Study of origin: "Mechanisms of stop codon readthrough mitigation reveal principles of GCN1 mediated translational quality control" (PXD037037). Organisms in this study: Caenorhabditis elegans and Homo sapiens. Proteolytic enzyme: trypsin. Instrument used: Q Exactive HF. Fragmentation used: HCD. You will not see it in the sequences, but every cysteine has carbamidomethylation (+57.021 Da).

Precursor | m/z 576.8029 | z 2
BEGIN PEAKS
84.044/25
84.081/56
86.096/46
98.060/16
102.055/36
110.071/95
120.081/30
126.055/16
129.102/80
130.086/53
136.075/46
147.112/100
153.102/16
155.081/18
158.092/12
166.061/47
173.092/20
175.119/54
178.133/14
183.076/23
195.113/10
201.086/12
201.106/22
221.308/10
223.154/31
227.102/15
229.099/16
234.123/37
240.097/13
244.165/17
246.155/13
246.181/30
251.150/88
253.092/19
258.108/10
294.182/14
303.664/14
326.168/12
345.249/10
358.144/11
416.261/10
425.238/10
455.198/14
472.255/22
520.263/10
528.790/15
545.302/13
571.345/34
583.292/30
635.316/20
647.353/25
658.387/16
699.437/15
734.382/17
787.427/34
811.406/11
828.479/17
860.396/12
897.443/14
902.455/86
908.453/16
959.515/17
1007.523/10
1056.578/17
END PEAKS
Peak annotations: 175.119 = y_1, 416.261 = y_3, 545.302 = y_4, 658.387 = y_5, 787.427 = y_6, 902.455 = y_7, 520.263 = y_8++, 251.150 = b_2, 158.092 = y_1-NH3, 223.154 = a_2, 84.044 = imm(E-H2O), 86.096 = imm(L/I), 102.055 = imm(E), 110.071 = imm(H)
Assignment: LHDELEQIR
Certainty: 99%
Elemental formula: C49H81N15O17
Calculated monoisotopic mass: 1151.5935 Da
Explained intensity: 33%
Backbone bonds with an ion: 7 of 8
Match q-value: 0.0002
Protein: Progesterone-induced-blocking factor 1 (PIBF1, Q8WXW3)
Protein positions: 377-385
Neutral mass: 1151.591 Da
Order not shown by the fragments: Q7-I8